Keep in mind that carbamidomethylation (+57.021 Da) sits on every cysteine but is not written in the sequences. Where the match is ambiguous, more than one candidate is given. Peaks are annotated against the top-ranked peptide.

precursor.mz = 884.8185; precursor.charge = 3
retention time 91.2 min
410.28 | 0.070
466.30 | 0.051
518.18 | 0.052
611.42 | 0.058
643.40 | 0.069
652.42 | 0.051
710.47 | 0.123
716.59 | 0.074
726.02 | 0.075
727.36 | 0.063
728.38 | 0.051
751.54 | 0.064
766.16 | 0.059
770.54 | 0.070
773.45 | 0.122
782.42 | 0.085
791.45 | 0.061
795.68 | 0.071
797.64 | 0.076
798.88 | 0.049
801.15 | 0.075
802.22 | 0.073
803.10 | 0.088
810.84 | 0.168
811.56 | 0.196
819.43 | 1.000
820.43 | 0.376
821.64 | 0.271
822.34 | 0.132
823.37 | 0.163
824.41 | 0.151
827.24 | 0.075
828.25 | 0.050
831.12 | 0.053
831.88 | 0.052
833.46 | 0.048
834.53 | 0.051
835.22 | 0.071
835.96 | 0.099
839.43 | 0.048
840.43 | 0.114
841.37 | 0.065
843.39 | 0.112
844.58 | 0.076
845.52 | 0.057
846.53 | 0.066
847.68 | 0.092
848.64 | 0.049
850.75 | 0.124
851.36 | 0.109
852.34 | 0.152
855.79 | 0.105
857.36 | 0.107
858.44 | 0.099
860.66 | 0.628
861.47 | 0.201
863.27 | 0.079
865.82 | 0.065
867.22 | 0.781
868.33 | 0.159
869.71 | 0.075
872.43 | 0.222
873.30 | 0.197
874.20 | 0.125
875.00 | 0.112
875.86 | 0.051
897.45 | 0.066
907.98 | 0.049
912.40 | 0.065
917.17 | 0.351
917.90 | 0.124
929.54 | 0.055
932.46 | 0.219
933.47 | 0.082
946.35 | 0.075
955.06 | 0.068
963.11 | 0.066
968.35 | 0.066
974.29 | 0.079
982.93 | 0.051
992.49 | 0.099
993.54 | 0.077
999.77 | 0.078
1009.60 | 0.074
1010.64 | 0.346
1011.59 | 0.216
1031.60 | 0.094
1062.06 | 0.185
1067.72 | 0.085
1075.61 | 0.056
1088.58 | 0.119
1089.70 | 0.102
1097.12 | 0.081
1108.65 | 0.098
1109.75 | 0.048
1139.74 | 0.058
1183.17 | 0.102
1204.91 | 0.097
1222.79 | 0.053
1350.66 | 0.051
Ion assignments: 1009.60: y8, 1108.65: y9 +V, 782.42: y13++, 1010.64: y17++, 1097.12: y19++ +AT, 1204.91: y21++ +TN, 835.96: y22+++ +P, 822.34: b15++, 1183.17: b21++, 992.49: y8-NH3, 727.36: b7-H2O, 932.46: a9, 1062.06: b19++ or y18++, 993.54: y8-NH3 M+1, 1109.75: y9 M+1
Best match: FPTNATLQSEITQLVQTHILELR
How sure: high
Molecular formula: C118H194N32O37; Backbone bonds with an ion: 8 of 22; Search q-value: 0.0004; Observed mass: 2651.434 Da

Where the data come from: Enzyme used for proteolysis: trypsin. Precursors were fragmented using CID. The fragment scans are low resolution (about ±0.5 m/z).